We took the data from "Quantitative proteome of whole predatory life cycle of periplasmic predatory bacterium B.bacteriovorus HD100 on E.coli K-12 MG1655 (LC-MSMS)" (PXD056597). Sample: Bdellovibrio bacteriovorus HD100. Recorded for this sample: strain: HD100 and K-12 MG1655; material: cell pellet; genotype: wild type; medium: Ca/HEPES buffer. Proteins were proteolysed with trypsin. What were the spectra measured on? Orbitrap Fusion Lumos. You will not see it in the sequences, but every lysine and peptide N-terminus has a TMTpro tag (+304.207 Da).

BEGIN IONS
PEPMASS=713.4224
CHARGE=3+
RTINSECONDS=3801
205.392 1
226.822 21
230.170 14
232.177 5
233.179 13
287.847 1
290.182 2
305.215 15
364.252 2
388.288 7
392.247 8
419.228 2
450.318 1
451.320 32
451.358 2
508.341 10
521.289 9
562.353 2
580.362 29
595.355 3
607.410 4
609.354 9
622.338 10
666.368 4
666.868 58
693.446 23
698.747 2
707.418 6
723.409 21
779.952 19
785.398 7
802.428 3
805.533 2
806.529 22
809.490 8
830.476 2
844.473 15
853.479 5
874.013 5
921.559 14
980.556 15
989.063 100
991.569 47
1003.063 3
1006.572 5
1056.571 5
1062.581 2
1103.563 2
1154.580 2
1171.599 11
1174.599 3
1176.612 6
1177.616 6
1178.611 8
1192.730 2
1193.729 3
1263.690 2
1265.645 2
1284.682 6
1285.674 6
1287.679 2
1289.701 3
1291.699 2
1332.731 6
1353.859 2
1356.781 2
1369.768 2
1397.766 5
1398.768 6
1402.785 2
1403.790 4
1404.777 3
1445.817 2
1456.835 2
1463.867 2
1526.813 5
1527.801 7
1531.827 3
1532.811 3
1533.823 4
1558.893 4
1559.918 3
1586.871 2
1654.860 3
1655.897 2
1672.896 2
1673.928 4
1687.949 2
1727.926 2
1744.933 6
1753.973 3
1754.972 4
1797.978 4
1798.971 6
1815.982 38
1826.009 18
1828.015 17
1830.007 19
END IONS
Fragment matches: 451.320 y1; 580.362 y2; 693.446 y3; 806.529 y4; 921.559 y5; 1353.859 y6; 809.490 y8++; 874.013 y9++; 392.247 b1; 521.289 b2; 622.338 b3; 785.398 b4; 609.354 b5++; 1332.731 b6; 666.868 b6++; 1445.817 b7; 723.409 b7++; 1558.893 b8; 779.952 b8++; 1687.949 b9; 844.473 b9++; 562.353 y2-H2O; 364.252 a1; 707.418 precursor-H2O+++; 305.215 whole tag
Rank 1: SETYKDIIEK
Estimated probability: 99%
Alternatives: none found
Modifications: only the fixed ones
Intensity explained: 38%
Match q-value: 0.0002
From protein: Tetratricopeptide repeat protein (Bd0043, Q6MRN2)
Organism: Bdellovibrio bacteriovorus
Residues the ladder does not order: none